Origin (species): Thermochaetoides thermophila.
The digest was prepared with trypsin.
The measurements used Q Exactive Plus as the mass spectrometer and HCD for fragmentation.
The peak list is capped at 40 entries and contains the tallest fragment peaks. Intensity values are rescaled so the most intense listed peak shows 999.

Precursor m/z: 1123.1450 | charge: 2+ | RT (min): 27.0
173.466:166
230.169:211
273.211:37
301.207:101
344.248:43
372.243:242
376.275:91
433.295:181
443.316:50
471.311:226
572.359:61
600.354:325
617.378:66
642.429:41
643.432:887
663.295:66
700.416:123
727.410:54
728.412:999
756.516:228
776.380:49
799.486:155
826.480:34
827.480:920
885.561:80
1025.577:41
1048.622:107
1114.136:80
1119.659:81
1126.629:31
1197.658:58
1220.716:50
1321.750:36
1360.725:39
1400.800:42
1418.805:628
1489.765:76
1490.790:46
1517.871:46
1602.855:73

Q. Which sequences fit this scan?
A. [TMT6plex]-AAVEQVPTTAYELPLGK[TMT6plex] (very strong, 99%)

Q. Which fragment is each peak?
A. intact tag 230.169; a1 273.211; b1 301.207; a2 344.248; b2 372.243; y1 376.275; y2 433.295; a3 443.316; b3 471.311; a4 572.359; b4 600.354; y4 643.432; PTTAYE internal 663.295; a5 700.416; b5 728.412; y5 756.516; a6 799.486; b6 827.480; y6 885.561; b8 1025.577; y7 1048.622; precursor-H2O^2 1114.136; y8 1119.659; b9 1126.629; b10 1197.658; y9 1220.716; y10 1321.750; b11 1360.725; y11-H2O 1400.800; y11 1418.805; b12 1489.765; y12 1517.871; b13 1602.855

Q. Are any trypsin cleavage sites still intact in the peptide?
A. No.